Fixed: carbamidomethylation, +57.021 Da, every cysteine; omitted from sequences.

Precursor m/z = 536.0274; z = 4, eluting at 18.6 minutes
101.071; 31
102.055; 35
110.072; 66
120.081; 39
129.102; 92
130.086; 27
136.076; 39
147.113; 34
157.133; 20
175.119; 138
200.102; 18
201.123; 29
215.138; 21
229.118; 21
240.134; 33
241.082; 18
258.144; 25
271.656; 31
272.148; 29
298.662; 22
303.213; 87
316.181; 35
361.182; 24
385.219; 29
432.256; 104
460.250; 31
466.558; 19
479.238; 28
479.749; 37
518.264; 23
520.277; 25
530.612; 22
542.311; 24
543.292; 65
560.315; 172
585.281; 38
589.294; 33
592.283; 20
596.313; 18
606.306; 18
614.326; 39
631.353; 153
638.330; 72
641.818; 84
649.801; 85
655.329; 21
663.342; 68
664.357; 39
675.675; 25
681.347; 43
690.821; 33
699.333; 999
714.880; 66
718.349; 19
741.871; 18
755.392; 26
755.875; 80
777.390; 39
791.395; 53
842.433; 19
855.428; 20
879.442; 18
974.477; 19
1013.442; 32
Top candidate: VERPCLQRQDDIAQEKR (confident)
Error: -0.1 ppm; Backbone bonds with an ion: 12 of 16; Stretches of unproven order: P4-L6, Q7-R8, Q9-D10
Peaks accounted for:
699.333: b(11)++
560.315: y(4)
631.353: y(5)
175.119: y(1)
432.256: y(3)
303.213: y(2)
641.818: b(10)++
755.875: b(12)++
638.330: y(15)+++
543.292: y(4)-NH3
791.395: b(13)++
681.347: y(16)+++
614.326: y(5)-NH3
102.055: imm(E)
316.181: y(5)++
240.134: int EK-H2O
690.821: b(11)-NH3++
101.071: imm(Q)
271.656: y(4)-H2O++
201.123: a(2)
272.148: y(4)-NH3++
385.219: b(3)
479.238: y(8)-NH3++
755.392: b(6)
520.277: b(8)++
258.144: int EK
542.311: y(4)-H2O
229.118: b(2)
855.428: b(14)++
466.558: b(11)+++
842.433: y(7)-NH3
200.102: int AQ

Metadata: Sample details: run type: standard. MS/MS fragmentation: HCD. Source: synthetic peptides.